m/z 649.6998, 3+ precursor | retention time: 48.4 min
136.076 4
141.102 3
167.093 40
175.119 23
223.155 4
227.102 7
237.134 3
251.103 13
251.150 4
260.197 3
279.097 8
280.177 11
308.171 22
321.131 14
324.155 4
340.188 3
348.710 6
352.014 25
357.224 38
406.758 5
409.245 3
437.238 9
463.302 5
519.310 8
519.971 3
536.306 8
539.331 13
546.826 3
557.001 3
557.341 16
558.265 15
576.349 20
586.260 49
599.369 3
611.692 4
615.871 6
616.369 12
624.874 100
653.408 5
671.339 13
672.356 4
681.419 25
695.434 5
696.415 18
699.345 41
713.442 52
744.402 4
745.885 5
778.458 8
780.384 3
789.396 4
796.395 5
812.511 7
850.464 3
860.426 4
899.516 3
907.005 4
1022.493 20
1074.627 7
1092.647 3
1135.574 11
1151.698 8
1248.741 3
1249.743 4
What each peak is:
175.119 y1 +R
713.442 y6
357.224 y6++
812.511 y7 +V
406.758 y7++
463.302 y8++ +I
1151.698 y10 +PE
576.349 y10++
1248.741 y11 +P
624.874 y11++
681.419 y12++ +L
778.458 y13++ +H[Carbamidomethyl]
557.001 y14+++ +L
279.097 b2 +DY
586.260 b4 +LH[Carbamidomethyl]
699.345 b5 +L
796.395 b6 +P
1022.493 b8 +PE
1135.574 b9 +I
695.434 y6-H2O
696.415 y6-NH3
348.710 y6-NH3++
519.310 y9-NH3++
615.871 y11-H2O++
251.103 a2
558.265 a4
227.102 internal-PE
280.177 internal-LH[Carbamidomethyl]-CO
308.171 internal-LH[Carbamidomethyl]
324.155 internal-PPE
340.188 internal-PEI
437.238 internal-LPPE
536.306 internal-PPEIV
539.331 internal-PATLR
136.076 imm Y
1249.743 y11 isotope
Top hit: DYLH[Carbamidomethyl]LPPEIVPATLRR (probable)
Modified residues: carbamidomethylation on H4
Elemental formula: C89H143N25O24
Calculated monoisotopic mass: 1946.0738 Da
Precursor mass error: +1.9 ppm
Explained intensity: 74%
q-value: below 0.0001
Order not fixed by the main ion series: D1-Y2, P7-E8, P11-R15

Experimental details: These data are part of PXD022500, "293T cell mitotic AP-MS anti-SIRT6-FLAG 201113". Source organism: Homo sapiens. Digested with trypsin. How were the spectra acquired? On Q Exactive HF, using HCD.